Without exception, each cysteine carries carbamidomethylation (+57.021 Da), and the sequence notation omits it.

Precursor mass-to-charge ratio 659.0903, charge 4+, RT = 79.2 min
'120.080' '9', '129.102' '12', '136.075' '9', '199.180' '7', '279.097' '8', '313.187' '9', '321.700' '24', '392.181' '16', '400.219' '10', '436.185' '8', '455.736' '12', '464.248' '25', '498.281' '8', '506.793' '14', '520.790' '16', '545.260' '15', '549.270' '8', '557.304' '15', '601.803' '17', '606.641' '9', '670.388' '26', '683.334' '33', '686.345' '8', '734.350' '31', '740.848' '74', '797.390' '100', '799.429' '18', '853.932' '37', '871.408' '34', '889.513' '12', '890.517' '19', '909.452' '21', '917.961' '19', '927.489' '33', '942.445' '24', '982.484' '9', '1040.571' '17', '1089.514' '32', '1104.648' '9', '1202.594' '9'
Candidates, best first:
#1 KKGENIEQILDYLFAHGQLCEK | 0.99
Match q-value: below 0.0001
Marked peaks:
mz,ion
797.390,y13++
740.848,y12++
853.932,y14++
871.408,y7
927.489,b8
683.334,y11++
1089.514,y9
734.350,y6
670.388,b6
464.248,b8++
942.445,y8
909.452,y15-NH3++
917.961,y15++
799.429,b7
1040.571,b9
601.803,y10++
520.790,b9++
392.181,internal LDY
545.260,y9++
557.304,b5
455.736,b8-NH3++
129.102,b2++
400.219,b7++
1202.594,y10
136.075,imm(Y)
982.484,y16++
120.080,imm(F)
279.097,internal DY
436.185,y3
549.270,y4

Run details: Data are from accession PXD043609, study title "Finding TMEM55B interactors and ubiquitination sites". The specimen is from Homo sapiens. Sample details: strain: U2OS; material: cells; genotype: overexpression of TMEM55B-GFP; extract: GFP immunoprecipitation, gel bands. Enzyme: trypsin. The fragmentation method was HCD, and the measurements were made on Orbitrap Fusion Lumos.